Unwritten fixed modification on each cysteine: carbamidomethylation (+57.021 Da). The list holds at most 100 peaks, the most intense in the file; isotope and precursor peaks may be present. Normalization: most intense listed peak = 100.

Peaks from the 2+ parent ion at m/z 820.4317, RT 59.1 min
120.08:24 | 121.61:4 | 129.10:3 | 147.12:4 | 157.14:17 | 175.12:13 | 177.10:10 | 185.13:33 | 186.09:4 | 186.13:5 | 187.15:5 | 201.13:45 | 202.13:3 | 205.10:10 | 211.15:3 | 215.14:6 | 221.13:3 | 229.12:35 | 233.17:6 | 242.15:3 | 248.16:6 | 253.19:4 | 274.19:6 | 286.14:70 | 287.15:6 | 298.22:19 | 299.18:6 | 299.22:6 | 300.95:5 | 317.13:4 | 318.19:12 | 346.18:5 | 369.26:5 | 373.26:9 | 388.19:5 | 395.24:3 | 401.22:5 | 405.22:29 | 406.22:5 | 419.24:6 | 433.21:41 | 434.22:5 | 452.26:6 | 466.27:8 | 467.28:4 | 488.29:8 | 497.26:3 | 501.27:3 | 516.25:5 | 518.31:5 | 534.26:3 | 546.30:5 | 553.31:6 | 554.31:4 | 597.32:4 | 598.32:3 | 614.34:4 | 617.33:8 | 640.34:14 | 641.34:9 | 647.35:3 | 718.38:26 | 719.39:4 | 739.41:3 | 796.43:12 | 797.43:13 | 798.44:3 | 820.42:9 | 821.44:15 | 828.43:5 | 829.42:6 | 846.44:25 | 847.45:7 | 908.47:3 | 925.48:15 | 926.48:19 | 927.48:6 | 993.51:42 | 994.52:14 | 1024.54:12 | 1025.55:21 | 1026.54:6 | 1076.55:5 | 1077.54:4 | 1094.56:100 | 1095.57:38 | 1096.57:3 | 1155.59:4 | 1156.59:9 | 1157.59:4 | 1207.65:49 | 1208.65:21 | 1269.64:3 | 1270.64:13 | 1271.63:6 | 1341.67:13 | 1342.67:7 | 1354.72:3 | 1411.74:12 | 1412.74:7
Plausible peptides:
  DIGFITFQTEDVVR, 0.99
Modified residues: none | Calculated monoisotopic mass: 1638.8253 Da | Precursor mass error: +14.3 ppm | Intensity explained: 63% | Backbone bonds with an ion: 12 of 13 | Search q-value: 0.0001 | Order not fixed by the main ion series: D1-I2
Labelled peaks: 175.12: y1; 274.19: y2; 373.26: y3; 488.29: y4; 617.33: y5; 718.38: y6; 846.44: y7; 993.51: y8; 497.26: y8++; 1094.56: y9; 1207.65: y10; 1354.72: y11; 1411.74: y12; 229.12: b2; 286.14: b3; 433.21: b4; 546.30: b5; 647.35: b6; 828.43: y7-H2O; 829.42: y7-NH3; 1076.55: y9-H2O; 201.13: a2; 405.22: a4; 518.31: a5; 177.10: internal GF-CO; 187.15: internal IT-CO; 205.10: internal GF; 215.14: internal IT; 318.19: internal IGF; 419.24: internal GFIT; 120.08: imm. F; 202.13: a2 iso1; 287.15: b3 iso1; 406.22: a4 iso1; 434.22: b4 iso1; 719.39: y6 iso1; 847.45: y7 iso1; 994.52: y8 iso1; 1095.57: y9 iso1; 1096.57: y9 iso2; 1208.65: y10 iso1; 1412.74: y12 iso1
Apparently also in the isolation window: ALIANMVEGVSTGFTK, charge 2, m/z 819.44; its peaks: 147.12: y1; 185.13: b2; 248.16: y2; 298.22: b3; 369.26: b4; 395.24: y3; 452.26: y4; 553.31: y5; 614.34: b6; 640.34: y6; 739.41: y7; 796.43: y8; 925.48: y9; 1024.54: y10; 1155.59: y11; 1269.64: y12

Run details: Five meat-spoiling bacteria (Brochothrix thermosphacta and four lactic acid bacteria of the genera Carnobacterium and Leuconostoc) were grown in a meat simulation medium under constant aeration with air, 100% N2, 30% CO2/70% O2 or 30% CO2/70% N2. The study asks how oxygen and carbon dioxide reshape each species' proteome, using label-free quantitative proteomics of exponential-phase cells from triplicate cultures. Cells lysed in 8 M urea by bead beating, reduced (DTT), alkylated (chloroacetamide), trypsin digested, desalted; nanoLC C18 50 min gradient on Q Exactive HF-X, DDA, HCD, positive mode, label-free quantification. Conditions of this sample: material: bacterial cells; medium: meat simulation medium; time: exponential growth phase. Cleavage enzyme: trypsin. Data were collected with HCD fragmentation on Q Exactive HF-X.